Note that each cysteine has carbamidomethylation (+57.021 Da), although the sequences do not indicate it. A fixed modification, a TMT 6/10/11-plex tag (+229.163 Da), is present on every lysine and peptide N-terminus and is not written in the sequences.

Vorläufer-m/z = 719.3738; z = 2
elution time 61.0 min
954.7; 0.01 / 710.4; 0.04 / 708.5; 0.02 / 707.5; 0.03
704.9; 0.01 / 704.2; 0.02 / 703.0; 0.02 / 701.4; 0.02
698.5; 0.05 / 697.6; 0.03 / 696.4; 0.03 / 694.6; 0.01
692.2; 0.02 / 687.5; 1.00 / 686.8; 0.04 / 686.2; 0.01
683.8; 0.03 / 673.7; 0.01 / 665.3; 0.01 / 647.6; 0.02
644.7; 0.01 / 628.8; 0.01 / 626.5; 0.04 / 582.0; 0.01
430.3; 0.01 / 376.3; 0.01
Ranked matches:
1. AELTM[Oxidation]AALCGR: 90%
Mods: oxidation on M5
Chemical formula: C56[13C]4H105N16[15N]O19S2
Explained intensity: 7%
Bonds covered: 1 of 10
Protein match: Protein MON2 homolog (MON2, Q7Z3U7)
Protein positions: 584-594
Measured neutral mass: 1436.733 Da
Ion assignments: b4-H2O 626.5, y6 647.6, precursor-H2O^2 710.4

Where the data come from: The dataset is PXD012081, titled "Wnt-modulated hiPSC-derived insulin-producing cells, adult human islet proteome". This sample is of Homo sapiens origin. Sample details: run type: fraction series; material: hiPSC-derived pancreatic endocrine cells and adult pancreatic islets (mixed in TMT pool); extract: basic pH reversed-phase peptide fraction. Digestion enzyme: trypsin. Acquisition: CID on Orbitrap Fusion. Fragment masses are of low resolution, good to about 0.5 m/z.